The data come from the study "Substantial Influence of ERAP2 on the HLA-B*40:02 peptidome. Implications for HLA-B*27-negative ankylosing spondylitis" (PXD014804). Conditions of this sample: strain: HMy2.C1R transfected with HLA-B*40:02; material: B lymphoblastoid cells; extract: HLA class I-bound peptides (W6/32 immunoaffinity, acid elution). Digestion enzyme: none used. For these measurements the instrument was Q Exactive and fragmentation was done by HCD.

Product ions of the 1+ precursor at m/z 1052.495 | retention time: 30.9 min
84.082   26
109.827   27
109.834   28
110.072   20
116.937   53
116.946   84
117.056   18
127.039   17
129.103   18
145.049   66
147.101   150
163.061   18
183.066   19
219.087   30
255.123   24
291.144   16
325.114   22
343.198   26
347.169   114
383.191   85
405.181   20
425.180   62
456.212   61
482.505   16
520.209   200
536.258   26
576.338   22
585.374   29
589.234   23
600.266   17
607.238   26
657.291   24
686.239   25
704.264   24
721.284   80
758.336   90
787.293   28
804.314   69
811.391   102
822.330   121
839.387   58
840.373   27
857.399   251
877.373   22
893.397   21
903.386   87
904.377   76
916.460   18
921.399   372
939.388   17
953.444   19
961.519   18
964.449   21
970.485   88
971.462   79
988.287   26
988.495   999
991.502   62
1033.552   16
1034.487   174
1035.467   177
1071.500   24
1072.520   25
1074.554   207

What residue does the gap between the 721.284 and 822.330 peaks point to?
Here the gap is 101.046, a match for threonine (T) with its residue mass of 101.048.

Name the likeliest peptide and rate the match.
KEM[+15.9949]DSNTVI
Assignment confidence: confident, 99%

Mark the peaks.
84.082 imm(K-NH3); 405.181 b3; 456.212 b4-CH4SO; 520.209 b4; 589.234 b5-H2O; 607.238 b5; 704.264 b6-NH3; 721.284 b6; 758.336 b7-CH4SO; 804.314 b7-H2O; 822.330 b7; 857.399 b8-CH4SO; 903.386 b8-H2O; 904.377 b8-NH3; 921.399 b8; 988.495 prec-CH4SO; 1034.487 prec-H2O; 1035.467 prec-NH3